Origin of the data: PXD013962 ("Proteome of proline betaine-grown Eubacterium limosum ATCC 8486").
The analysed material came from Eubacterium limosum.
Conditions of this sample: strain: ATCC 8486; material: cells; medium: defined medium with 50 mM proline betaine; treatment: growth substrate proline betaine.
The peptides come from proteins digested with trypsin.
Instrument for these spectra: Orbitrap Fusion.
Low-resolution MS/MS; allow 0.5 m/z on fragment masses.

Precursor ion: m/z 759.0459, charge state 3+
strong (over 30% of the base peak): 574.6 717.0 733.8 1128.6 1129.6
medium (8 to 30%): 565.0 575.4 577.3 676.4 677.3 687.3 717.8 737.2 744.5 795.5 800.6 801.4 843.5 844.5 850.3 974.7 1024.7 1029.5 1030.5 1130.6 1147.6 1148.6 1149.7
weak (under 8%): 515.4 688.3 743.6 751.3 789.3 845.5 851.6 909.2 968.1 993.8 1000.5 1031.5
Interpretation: DLVMDLGVDAVPNFIVDATDR [very strong, 99%]
Calculated mass: 2274.1202 Da | Precursor mass error: -1.9 ppm | Explained intensity: 69% | Cleavages seen: 12 of 20 | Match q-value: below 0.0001
Ion assignments:
- b10²⁺, 515.4
- b11²⁺, 565.0
- y10²⁺, 574.6
- y5, 577.3
- y6, 676.4
- b6, 687.3
- b6 iso1, 688.3
- y13²⁺, 717.0
- b7, 744.5
- y7, 789.3
- b15²⁺, 800.6
- b8, 843.5
- b8 iso1, 844.5
- b16²⁺, 850.3
- y16²⁺, 851.6
- y17²⁺, 909.2
- y18²⁺, 974.7
- b19²⁺, 993.8
- b10, 1029.5
- b10 iso1, 1030.5
- b11, 1128.6
- b11 iso1, 1129.6
- y10, 1147.6
- y10 iso1, 1148.6